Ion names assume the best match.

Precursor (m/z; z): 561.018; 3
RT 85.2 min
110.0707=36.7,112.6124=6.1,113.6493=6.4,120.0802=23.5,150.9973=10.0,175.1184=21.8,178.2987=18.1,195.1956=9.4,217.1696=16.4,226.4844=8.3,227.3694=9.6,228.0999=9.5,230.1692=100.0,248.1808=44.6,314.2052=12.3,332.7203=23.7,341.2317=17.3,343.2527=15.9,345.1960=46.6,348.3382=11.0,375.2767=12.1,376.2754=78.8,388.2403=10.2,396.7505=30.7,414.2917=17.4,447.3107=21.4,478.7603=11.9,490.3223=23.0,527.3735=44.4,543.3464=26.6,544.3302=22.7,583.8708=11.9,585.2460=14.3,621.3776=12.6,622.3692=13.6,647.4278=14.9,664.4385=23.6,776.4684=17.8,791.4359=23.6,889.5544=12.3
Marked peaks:
- y_1, 376.2754
- y_2, 447.3107
- y_4, 647.4278
- y_5, 776.4684
- y_6, 889.5544
- b_2, 414.2917
- b_3, 527.3735
- b_4, 664.4385
- b_4^2, 332.7203
- b_5^2, 396.7505
- b_5-17^2, 388.2403
- imm(H), 110.0707
- whole tag, 230.1692
Peptide candidates:
- [TMT6plex]-ALLHQLESLAK[TMT6plex], high, 98%
Modifications: a TMT 6/10/11-plex tag on the N-terminus and a TMT 6/10/11-plex tag on K11
Share of listed intensity explained: 48%

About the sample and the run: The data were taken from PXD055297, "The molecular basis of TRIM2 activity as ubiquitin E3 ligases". The study's record names Homo sapiens and Mus musculus. Sample conditions: method: TMT isobaric labelling, high pH reversed-phase fractionation, nanoLC-MS/MS DDA; fraction: fraction 7. Proteolytic enzyme: trypsin. Frag. method: HCD.